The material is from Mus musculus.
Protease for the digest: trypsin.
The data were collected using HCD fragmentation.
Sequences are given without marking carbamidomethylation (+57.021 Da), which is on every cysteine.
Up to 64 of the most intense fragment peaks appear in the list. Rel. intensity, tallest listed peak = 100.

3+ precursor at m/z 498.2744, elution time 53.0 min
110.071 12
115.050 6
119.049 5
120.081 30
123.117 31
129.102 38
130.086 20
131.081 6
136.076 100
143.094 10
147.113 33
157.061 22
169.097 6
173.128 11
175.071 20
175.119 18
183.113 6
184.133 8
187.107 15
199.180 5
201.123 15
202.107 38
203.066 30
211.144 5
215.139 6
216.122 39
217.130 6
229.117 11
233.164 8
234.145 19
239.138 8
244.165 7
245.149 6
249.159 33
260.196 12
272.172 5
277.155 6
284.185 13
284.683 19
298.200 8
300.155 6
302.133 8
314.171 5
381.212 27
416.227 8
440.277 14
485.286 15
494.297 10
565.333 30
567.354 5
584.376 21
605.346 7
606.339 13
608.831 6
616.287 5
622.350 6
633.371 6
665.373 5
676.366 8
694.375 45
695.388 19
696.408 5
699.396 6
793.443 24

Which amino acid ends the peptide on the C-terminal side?
K, lysine.

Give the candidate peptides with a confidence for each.
* YLEM[Oxidation]LKDPNIIK | 99%

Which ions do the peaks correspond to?
129.102 y1-H2O, 130.086 y1-NH3, 136.076 immonium Y, 147.113 y1, 244.165 y4++, 249.159 a2, 260.196 y2, 277.155 b2, 567.354 y5-NH3, 584.376 y5, 608.831 y10++, 633.371 y11-CH4SO++, 665.373 y11++, 699.396 y6
Further peaks fit a co-eluting peptide: SDVEAIFSK, 2+, precursor 498.26. Ions: 203.066 b2, 234.145 y2, 302.133 b3, 381.212 y3, 494.297 y4, 565.333 y5, 694.375 y6, 793.443 y7